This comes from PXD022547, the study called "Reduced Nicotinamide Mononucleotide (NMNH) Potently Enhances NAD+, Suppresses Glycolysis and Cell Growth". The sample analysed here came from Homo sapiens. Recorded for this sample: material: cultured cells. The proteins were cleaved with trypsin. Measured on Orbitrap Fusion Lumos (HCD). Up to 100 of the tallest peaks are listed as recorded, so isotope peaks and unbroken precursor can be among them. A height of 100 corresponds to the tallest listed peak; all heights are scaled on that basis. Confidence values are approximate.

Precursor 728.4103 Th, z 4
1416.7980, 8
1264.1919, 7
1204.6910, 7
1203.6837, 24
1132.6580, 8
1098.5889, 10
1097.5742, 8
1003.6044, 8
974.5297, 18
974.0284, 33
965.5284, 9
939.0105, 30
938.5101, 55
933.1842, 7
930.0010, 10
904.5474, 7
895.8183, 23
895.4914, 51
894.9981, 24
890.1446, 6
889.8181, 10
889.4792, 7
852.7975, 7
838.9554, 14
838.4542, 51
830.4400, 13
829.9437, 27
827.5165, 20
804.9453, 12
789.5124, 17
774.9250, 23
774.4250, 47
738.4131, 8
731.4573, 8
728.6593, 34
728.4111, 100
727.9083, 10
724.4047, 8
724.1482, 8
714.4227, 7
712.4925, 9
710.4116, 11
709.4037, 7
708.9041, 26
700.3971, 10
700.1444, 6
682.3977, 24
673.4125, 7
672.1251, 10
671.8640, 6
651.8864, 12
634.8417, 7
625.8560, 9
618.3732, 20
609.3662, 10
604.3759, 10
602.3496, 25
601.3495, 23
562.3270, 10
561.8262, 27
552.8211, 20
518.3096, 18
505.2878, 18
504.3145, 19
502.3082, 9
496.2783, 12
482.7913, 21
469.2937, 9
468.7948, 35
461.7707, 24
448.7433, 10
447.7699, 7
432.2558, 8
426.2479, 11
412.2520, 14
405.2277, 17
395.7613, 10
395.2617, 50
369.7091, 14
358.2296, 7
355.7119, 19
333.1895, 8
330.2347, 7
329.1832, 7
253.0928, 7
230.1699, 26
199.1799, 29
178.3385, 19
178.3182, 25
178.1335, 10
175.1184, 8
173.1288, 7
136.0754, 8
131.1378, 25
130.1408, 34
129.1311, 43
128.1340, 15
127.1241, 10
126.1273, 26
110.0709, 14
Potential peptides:
* IIGAK[TMT6plex]DHASIQMNVAEVDK[TMT6plex]VTGR	99%
Modified residues: a TMT 6/10/11-plex tag on K5 and a TMT 6/10/11-plex tag on K19 | Molecular formula: C120[13C]8H218N34[15N]2O38S | Mass error: -1.4 ppm | Bonds covered: 20 of 22 | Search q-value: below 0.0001 | Protein match: Small ribosomal subunit protein eS21 (RPS21, P63220) | Location: 23-45 | Taxon: Homo sapiens | Order taken from the database: G3-A4, T21-G22
Assigned peaks:
175.1184,y1
333.1895,y3
432.2558,y4
789.5124,y5
395.2617,y5²⁺
904.5474,y6
1003.6044,y7
502.3082,y7²⁺
1132.6580,y8
1203.6837,y9
602.3496,y9²⁺
651.8864,y10²⁺
1416.7980,y11
708.9041,y11²⁺
774.4250,y12²⁺
838.4542,y13²⁺
894.9981,y14²⁺
938.5101,y15²⁺
974.0284,y16²⁺
852.7975,y19³⁺
895.4914,y21³⁺
671.8640,y21⁴⁺
933.1842,y22³⁺
700.1444,y22⁴⁺
712.4925,b5
827.5165,b6
482.7913,b7²⁺
518.3096,b8²⁺
561.8262,b9²⁺
618.3732,b10²⁺
682.3977,b11²⁺
804.9453,b13²⁺
700.3971,y11-NH3²⁺
829.9437,y13-NH3²⁺
930.0010,y15-NH3²⁺
965.5284,y16-NH3²⁺
552.8211,b9-H2O²⁺
609.3662,b10-H2O²⁺
199.1799,a2
724.1482,p-NH3⁴⁺
728.4111,p⁴⁺
253.0928,DH internal
329.1832,SIQ internal
601.3495,GAK[TMT6plex]D internal
673.4125,DK[TMT6plex]VT internal
110.0709,immonium H
230.1699,intact tag
126.1273,tag reporter
127.1241,tag reporter
128.1340,tag reporter
129.1311,tag reporter
130.1408,tag reporter
131.1378,tag reporter
395.7613,y5²⁺ 13C
562.3270,b9²⁺ 13C
709.4037,y11²⁺ 13C
724.4047,p-NH3⁴⁺ 13C
728.6593,p⁴⁺ 13C
774.9250,y12²⁺ 13C
830.4400,y13-NH3²⁺ 13C
838.9554,y13²⁺ 13C
895.8183,y21³⁺ 13C
939.0105,y15²⁺ 13C
974.5297,y16²⁺ 13C
1204.6910,y9 13C